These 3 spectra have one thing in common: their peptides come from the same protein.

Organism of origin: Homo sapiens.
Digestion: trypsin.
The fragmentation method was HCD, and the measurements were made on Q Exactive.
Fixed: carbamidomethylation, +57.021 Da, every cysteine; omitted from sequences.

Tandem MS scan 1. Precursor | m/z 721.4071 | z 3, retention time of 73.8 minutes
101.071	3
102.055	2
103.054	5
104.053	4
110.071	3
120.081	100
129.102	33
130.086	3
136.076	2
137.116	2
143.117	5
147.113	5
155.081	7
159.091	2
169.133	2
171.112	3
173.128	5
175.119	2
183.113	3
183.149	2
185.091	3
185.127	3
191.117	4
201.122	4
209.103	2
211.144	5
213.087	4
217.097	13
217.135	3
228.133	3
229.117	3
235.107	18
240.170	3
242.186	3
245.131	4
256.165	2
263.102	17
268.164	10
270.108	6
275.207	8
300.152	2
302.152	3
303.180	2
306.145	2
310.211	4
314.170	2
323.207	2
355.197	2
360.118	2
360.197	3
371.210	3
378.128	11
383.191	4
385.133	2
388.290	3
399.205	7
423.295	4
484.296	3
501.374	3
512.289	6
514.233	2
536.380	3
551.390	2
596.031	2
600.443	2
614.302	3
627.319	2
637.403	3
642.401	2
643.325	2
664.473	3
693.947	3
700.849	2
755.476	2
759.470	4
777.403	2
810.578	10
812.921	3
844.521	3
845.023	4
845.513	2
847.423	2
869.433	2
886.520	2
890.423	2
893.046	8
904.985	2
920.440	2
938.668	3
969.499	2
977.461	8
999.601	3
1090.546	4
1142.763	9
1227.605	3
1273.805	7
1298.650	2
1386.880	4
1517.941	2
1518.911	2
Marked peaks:
mz,ion
104.053,M immonium
120.081,F immonium
129.102,y_1-H2O
130.086,y_1-NH3
143.117,int(GL-CO)
147.113,y_1
155.081,int(PG)
171.112,int(GL)
183.149,int(PL-CO)
185.091,int(DP-CO)
211.144,int(PL)
213.087,int(DP)
217.135,int(LM-CO)
235.107,a_2
242.186,int(LK)
245.131,int(LM)
263.102,b_2
268.164,int(PGL)
270.108,int(DPG)
275.207,y_2
302.152,int(GLM)
310.211,int(PLV)
360.118,b_3-H2O
378.128,b_3
383.191,int(DPGL)
385.133,int(DDPG)
388.290,y_3
399.205,int(PGLM)
423.295,int(PLVL)
501.374,y_4
512.289,int(PGLML)
536.380,int(PLVLL)
600.443,y_5
637.403,y_11^2+
643.325,int(PGLMLM)
664.473,int(PLVLLK)
693.947,y_12^2+
759.470,y_13^2+
810.578,y_7
844.521,y_15^2+
845.023,y_15^2+ iso1
893.046,y_16^2+
938.668,y_8
1142.763,y_10
1273.805,y_11
1386.880,y_12
Interpretation: FDDPGLMLMGFKPLVLLKK (firm, 99%)

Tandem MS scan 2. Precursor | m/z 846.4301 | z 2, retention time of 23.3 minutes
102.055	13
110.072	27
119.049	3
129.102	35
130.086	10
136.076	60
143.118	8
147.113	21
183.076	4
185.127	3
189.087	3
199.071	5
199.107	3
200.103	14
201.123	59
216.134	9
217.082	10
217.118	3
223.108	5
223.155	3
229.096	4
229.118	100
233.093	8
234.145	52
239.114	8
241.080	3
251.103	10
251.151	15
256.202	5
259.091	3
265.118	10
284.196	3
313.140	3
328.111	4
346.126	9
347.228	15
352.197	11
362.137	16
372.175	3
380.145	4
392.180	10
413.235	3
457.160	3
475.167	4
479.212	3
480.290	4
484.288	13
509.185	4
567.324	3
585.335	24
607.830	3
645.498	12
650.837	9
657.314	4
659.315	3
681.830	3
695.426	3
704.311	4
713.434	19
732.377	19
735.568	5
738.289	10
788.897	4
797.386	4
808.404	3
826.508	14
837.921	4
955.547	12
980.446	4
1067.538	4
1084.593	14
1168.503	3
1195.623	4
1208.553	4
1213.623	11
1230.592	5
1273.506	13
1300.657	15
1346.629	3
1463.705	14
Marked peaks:
mz,ion
102.055,E immonium
110.072,H immonium
129.102,y_1-H2O
130.086,y_1-NH3
136.076,Y immonium
147.113,y_1
189.087,int(SE-CO)
199.071,int(SE-H2O)
201.123,a_2
216.134,y_2-H2O
217.082,int(SE)
217.118,y_2-NH3
223.108,int(YS-CO)
223.155,int(HI-CO)
229.118,b_2
233.093,int(YS-H2O)
234.145,y_2
239.114,int(TH)
241.080,int(EE-H2O)
251.103,int(YS)
251.151,int(HI)
259.091,int(EE)
328.111,int(SEE-H2O)
346.126,int(SEE)
347.228,y_3
352.197,int(THI)
372.175,int(EEL)
380.145,int(EYS)
392.180,b_3
475.167,int(SEEE)
479.212,b_4
480.290,int(LKTH)
484.288,y_4
509.185,int(EYSE)
567.324,y_5-H2O
585.335,y_5
650.837,y_11^2+
695.426,y_6-H2O
713.434,y_6
732.377,y_12^2+
826.508,y_7
837.921,p-NH3^2+
955.547,y_8
1084.593,y_9
1195.623,y_10-H2O
1208.553,b_10
1213.623,y_10
1300.657,y_11
Interpretation: VEYSEEELKTHISK (firm, 99%)

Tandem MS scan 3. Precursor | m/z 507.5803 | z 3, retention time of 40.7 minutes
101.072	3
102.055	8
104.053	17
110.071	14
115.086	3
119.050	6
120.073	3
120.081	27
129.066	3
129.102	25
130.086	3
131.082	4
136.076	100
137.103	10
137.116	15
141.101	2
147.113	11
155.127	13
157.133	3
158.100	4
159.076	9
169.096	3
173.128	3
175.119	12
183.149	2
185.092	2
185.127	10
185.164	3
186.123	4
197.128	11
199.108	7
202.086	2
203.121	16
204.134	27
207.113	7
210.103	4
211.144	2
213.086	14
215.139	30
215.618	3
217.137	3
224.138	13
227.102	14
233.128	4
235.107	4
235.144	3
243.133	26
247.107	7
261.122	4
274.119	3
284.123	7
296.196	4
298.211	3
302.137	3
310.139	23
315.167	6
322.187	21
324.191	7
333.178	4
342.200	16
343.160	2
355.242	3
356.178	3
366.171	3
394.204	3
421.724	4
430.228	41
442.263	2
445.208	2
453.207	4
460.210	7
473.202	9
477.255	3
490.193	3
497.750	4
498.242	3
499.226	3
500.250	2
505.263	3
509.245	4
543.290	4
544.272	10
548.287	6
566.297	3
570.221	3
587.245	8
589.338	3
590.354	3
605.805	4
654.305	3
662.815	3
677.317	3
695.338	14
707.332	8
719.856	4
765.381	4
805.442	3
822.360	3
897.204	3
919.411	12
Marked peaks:
mz,ion
102.055,a_1
129.102,y_1-H2O
130.086,y_1-NH3
136.076,Y immonium
147.113,y_1
186.123,y_2-H2O
204.134,y_2
215.139,a_2
215.618,y_4^2+
243.133,b_2
284.123,int(PEG)
310.139,int(PPD)
315.167,y_3-H2O
324.191,b_3-H2O
333.178,y_3
342.200,b_3
430.228,y_4
460.210,y_8^2+
473.202,int(YPPD)
490.193,int(PDYN)
505.263,b_4
544.272,y_5
587.245,int(PPDYN)
707.332,y_6
822.360,y_7
919.411,y_8
Interpretation: ELVYPPDYNPEGK (firm, 99%)

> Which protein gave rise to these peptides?
X-ray repair cross-complementing protein 6 (XRCC6, P12956).

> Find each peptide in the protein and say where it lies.
FDDPGLMLMGFKPLVLLKK (340-358), ELVYPPDYNPEGK (527-539), VEYSEEELKTHISK (557-570).

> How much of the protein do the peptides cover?
The peptides cover 46 of the 609 residues, i.e. 8%.